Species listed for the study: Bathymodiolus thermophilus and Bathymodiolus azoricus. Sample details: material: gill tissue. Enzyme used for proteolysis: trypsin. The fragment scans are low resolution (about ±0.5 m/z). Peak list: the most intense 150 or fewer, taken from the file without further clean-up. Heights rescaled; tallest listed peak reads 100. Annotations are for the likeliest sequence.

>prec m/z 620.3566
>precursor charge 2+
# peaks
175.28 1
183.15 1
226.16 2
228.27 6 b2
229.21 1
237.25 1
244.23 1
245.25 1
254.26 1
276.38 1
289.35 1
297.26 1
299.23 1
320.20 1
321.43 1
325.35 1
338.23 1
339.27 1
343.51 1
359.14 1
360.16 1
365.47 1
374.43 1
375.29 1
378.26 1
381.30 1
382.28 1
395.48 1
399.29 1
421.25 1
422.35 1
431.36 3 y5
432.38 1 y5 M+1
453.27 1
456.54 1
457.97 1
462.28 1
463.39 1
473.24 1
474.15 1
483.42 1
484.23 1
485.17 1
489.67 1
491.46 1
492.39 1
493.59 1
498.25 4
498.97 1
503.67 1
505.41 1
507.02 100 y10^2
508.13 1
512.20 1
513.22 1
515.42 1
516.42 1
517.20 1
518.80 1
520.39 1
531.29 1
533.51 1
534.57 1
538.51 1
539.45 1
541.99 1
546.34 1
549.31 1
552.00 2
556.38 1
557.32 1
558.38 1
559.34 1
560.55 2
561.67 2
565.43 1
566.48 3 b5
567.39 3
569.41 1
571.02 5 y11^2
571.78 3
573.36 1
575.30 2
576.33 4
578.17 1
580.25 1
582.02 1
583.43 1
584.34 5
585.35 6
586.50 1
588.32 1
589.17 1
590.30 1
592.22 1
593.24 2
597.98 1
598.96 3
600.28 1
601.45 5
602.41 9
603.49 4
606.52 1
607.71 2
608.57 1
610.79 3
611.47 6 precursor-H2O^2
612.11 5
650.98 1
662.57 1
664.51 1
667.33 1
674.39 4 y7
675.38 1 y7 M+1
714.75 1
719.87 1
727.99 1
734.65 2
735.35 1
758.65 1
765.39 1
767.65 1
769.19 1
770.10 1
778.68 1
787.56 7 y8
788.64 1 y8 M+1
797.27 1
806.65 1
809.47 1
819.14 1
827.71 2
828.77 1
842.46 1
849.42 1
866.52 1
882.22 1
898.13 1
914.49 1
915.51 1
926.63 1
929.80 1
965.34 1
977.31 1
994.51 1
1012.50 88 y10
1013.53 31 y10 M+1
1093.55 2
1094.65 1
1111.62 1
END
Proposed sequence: VKPQINEGGGIK
Confidence: 99%
Elemental formula: C54H94N16O17 | Monoisotopic mass: 1238.6983 Da | Precursor mass error: +0.3 ppm | Explained intensity: 62% | Backbone bonds with an ion: 5 of 11 | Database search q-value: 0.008 | Measured neutral mass: 1238.699 Da | Residues whose order the peaks leave open: P3-Q4, N6-E7, G8-K12